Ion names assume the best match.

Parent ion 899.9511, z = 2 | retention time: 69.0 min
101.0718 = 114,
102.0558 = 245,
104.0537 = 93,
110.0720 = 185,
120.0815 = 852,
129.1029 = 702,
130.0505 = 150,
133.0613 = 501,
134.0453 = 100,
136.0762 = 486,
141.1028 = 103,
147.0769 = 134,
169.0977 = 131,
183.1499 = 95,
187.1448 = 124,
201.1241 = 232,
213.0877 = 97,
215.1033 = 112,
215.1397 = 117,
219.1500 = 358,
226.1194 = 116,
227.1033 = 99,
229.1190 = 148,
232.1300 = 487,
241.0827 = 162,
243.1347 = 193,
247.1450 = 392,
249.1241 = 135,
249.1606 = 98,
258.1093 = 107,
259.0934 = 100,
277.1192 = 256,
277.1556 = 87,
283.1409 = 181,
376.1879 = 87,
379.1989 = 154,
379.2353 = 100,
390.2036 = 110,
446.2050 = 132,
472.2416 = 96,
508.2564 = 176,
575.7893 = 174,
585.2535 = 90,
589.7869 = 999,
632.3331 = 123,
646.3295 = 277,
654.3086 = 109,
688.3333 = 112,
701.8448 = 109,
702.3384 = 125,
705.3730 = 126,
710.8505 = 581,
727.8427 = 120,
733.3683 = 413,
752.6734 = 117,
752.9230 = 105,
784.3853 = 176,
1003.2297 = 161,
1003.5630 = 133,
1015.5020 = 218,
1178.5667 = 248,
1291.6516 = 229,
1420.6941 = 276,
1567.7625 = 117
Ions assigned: immonium E at 102.06 | immonium M at 104.05 | immonium F at 120.08 | y1 at 133.06 | immonium Y at 136.08 | internal-PA-CO at 141.10 | internal-PA at 169.10 | y2-NH3 at 215.10 | internal-IE-CO at 215.14 | internal-FV-CO at 219.15 | y2 at 232.13 | internal-IE at 243.13 | internal-FV at 247.15 | internal-EF-CO at 249.12 | internal-YI-CO at 249.16 | internal-EF at 277.12 | internal-YI at 277.16 | internal-PAN at 283.14 | internal-EFV at 376.19 | y3 at 379.20 | internal-IEF at 390.20 | internal-PANY at 446.21 | b10 2+ at 508.26 | b11 2+ at 589.79 | b12 2+ at 646.33 | internal-PANYIE at 688.33 | b13-H2O 2+ at 701.84 | b13-NH3 2+ at 702.34 | a7 at 705.37 | b13 2+ at 710.85 | b7 at 733.37 | y6 at 784.39 | b10 at 1015.50 | b11 at 1178.57 | b12 at 1291.65 | b13 at 1420.69 | b14 at 1567.76
Top hit: TGRTGM(ox)LPANYIEFVN
Assignment confidence: 90%
Formula: C79H123N21O25S
Monoisotopic mass: 1797.8720 Da
Explained intensity: 70%
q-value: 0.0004
Source protein: LIM zinc-binding domain-containing Nebulette (Nebl, Q9DC07)
Protein positions: 255-270
Protein's organism: Mus musculus

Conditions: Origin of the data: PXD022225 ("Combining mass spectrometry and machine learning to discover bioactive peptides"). Sample organism: Mus musculus. Heat-stabilized tissue extracted with 0.5% acetic acid or 6 M urea, 10 kDa MWCO filtration, C8 StageTips, no reduction/alkylation; nano-LC C18 160 min gradient on Q Exactive/QE HF, top6 HCD DDA. Experimental condition: material: brain; strain: C57BL/KS; genotype: Lepr db/+; health: lean control; time: age 15 weeks. The spectra come from peptides that were not subjected to protease digestion. Fragmentation type: HCD.